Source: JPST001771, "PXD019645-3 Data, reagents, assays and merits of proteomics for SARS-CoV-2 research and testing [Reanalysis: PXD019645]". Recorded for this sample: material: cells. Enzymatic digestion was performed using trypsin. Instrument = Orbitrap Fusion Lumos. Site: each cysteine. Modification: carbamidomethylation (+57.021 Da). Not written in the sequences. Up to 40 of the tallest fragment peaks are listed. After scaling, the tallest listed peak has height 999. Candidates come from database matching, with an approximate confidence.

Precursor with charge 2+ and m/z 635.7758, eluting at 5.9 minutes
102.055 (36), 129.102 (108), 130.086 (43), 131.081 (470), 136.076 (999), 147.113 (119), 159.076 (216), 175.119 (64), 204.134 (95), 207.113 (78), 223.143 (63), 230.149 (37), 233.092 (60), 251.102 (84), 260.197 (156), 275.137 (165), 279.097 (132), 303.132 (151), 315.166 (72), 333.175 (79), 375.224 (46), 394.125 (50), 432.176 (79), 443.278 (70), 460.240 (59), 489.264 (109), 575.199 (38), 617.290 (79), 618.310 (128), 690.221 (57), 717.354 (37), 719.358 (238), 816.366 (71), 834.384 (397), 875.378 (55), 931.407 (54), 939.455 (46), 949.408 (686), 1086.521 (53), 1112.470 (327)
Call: SAYDDTENDLK, 99%
Modified residues: none | Elemental formula: C52H79N13O24 | Intensity explained: 76% | Bonds covered: 9 of 10 | Measured neutral mass: 1269.537 Da
Fragment annotation:
y1+	147.113
y2+	260.197
y3+	375.224
y4+	489.264
y5+	618.310
y6+	719.358
y7+	834.384
y8+	949.408
y9+	1112.470
b2+	159.076
y1-H2O+	129.102
y1-NH3+	130.086
y7-H2O+	816.366
y8-H2O+	931.407
a2+	131.081
int(YD-CO)	251.102
int(YD)	279.097
int(YDD)	394.125
immonium E	102.055
immonium Y	136.076